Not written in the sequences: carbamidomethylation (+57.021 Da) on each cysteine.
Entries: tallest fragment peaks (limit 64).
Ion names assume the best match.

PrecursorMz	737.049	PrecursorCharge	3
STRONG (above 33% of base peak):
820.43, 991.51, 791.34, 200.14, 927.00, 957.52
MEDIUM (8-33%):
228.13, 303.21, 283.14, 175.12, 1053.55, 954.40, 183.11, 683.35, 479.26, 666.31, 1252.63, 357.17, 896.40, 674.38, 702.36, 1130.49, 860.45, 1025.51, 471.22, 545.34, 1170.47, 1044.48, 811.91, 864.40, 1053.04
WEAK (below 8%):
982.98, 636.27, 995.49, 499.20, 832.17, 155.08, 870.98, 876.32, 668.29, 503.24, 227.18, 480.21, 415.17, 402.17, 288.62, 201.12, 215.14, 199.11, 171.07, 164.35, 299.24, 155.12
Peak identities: 175.12 is y1 +R, 303.21 is y2 +K, 545.34 is y4 +LE, 674.38 is y5 +E, 860.45 is y6 +W, 957.52 is y7 +P, 479.26 is y7²⁺, 820.43 is y13²⁺, 927.00 is y15²⁺ +NV, 991.51 is y16²⁺ +E, 228.13 is b2 +NL, 357.17 is b3 +E, 471.22 is b4 +N, 995.49 is b9, 1252.63 is b11 +EK, 811.91 is y13-NH3²⁺, 982.98 is y16-NH3²⁺, 200.14 is a2, 155.08 is internal-PG, 683.35 is internal-PGRDEK
Putative IDs: {"NLENVPGRDEKPWELEKR": 0.99}
Molecular formula: C96H153N29O31; Calculated mass: 2208.1287 Da; Backbone bonds with an ion: 11 of 17; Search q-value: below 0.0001; Protein: NDUFB6 (MEDL_17043, A0A8S3R5L2); Residues: 5-22; Organism: Mytilus edulis; Residues whose order the peaks leave open: N1-L2, P6-D9, E10-K11, L15-E16

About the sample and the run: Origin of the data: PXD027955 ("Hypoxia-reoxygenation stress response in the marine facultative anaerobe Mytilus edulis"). Material from Mytilus edulis was analysed. Sample conditions: material: digestive gland mitochondria; extract: phosphoprotein enrichment; treatment: hypoxia-reoxygenation (10 min anoxia, 15 min reoxygenation). The peptides result from digestion with trypsin. Instrument: Q Exactive.